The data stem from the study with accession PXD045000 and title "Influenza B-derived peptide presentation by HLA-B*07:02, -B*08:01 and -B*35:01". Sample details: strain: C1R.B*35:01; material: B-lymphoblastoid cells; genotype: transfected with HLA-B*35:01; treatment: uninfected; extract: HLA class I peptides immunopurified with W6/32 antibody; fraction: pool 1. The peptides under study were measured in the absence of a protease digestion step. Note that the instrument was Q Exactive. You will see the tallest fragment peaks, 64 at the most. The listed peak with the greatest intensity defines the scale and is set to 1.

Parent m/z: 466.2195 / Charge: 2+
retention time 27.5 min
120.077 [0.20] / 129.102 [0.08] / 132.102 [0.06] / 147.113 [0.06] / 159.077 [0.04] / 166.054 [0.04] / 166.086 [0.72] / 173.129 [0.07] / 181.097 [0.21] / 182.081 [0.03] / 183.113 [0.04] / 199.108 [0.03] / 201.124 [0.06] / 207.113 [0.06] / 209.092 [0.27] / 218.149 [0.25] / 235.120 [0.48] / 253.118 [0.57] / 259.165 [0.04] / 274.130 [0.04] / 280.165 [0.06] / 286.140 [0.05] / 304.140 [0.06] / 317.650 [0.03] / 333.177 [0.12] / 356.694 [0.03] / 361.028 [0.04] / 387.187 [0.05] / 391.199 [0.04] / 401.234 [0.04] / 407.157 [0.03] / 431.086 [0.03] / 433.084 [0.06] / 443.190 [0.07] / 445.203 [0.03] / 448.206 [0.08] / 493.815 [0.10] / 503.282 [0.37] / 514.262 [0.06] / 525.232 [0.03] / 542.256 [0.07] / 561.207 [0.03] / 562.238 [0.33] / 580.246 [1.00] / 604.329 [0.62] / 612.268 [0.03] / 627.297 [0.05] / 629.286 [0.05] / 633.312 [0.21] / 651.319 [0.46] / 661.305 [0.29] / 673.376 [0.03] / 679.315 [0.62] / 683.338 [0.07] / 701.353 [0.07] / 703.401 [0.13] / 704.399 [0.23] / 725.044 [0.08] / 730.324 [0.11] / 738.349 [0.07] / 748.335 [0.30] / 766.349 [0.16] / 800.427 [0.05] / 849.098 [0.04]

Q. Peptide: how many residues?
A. Number of residues: 9.

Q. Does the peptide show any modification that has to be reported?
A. Modifications to report: none.

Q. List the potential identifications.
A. HPSGSNVSF
Confidence: 99%
Also possible: none in contention

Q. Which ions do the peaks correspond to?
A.
m/z 166.086: y1+
m/z 235.120: b2+
m/z 253.118: y2+
m/z 304.140: b3-H2O+
m/z 443.190: int PSGSN
m/z 542.256: int PSGSNV
m/z 562.238: b6-H2O+
m/z 580.246: b6+
m/z 651.319: a7+
m/z 661.305: b7-H2O+
m/z 679.315: b7+
m/z 738.349: a8+
m/z 748.335: b8-H2O+
m/z 766.349: b8+

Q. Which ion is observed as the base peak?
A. The ion b6+ gives the peak at m/z 580.246; it corresponds to the first 6 residues (HPSGSN), charge 1+.

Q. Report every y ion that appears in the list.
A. y1 and y2.

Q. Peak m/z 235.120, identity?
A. The peak at m/z 235.120 is the ion b2+, which here means the first 2 residues (HP), charge 1+.

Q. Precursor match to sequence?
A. Theory gives m/z 466.2170; the error is then +5.3 ppm.